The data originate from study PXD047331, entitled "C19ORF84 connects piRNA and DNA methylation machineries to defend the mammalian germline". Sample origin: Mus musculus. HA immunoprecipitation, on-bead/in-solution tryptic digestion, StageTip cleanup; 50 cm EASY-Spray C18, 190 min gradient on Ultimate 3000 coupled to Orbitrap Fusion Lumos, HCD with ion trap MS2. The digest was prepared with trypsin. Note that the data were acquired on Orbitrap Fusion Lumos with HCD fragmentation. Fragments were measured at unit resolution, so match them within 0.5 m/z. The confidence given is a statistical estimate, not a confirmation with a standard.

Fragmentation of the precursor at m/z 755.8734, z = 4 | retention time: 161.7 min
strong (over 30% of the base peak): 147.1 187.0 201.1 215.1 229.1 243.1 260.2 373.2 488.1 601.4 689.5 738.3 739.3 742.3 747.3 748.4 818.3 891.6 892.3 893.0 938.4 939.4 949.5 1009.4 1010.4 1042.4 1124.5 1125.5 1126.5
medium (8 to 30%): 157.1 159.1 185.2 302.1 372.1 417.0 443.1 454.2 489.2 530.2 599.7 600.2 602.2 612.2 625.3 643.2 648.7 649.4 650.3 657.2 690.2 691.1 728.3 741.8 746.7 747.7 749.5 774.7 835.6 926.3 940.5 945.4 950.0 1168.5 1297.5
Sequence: LEEASLLHQFQADADDIDAW(+3.99)M(+15.99)LDILK
ID confidence: 90%
Alternatives: n/a
PTMs: oxidation to kynurenine on W20 and oxidation on M21; Calculated monoisotopic mass: 3019.4485 Da; Mass error: +5.3 ppm; Organism: Mus musculus; Neutral mass: 3019.464 Da; Residues the ladder does not order: L1-E2, L7-F10, A12-D13, A14-D16
Explained peaks: 147.1 -> y1 +K; 260.2 -> y2 +L; 373.2 -> y3 +I; 488.1 -> y4 +D; 601.4 -> y5 +L; 748.4 -> y6 +M(+15.99); 938.4 -> y7 +W(+3.99); 1009.4 -> y8 +A; 1124.5 -> y9 +D; 243.1 -> b2 +LE; 372.1 -> b3 +E; 443.1 -> b4 +A; 530.2 -> b5 +S; 643.2 -> b6 +L; 1168.5 -> b10; 648.7 -> b11++ +Q; 742.3 -> b13++ +AD; 892.3 -> b16++ +ADD; 1042.4 -> b19++ +IDA; 625.3 -> b6-H2O; 215.1 -> a2; 728.3 -> a7; 602.2 -> y5 isotope; 749.5 -> y6 isotope; 1010.4 -> y8 isotope; 1125.5 -> y9 isotope